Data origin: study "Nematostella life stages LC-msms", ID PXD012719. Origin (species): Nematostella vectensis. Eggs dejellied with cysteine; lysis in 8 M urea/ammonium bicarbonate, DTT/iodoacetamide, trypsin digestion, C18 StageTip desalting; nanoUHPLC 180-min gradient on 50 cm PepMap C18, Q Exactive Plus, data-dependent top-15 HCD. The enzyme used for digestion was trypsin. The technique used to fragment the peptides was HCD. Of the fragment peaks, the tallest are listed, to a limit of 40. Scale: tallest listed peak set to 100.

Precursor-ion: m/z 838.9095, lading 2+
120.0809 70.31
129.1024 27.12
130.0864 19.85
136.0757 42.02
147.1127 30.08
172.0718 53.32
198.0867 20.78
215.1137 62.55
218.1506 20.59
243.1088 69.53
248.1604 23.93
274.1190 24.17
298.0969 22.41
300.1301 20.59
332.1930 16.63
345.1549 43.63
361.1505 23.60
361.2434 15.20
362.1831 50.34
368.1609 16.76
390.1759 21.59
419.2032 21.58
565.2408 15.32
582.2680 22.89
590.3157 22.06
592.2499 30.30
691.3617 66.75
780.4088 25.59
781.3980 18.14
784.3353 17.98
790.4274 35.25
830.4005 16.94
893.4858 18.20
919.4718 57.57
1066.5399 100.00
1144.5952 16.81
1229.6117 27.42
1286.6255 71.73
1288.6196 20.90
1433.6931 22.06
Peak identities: 147.1127 y1 +K | 218.1506 y2 +A | 332.1930 y3 +N | 780.4088 y7 | 893.4858 y8 +L | 1144.5952 y10 +GH[+57.0215] | 781.3980 y14(2+) | 784.3353 b7 | 129.1024 y1-H2O | 130.0864 y1-NH3 | 368.1609 b4-H2O | 830.4005 precursor-NH3(2+) | 120.0809 imm(F)
Rank 1: DGVNFGH[+57.0215]LGLMFNAK (0.75); else another sequence or form (0.25)
Precursor neutral mass: 1675.804 Da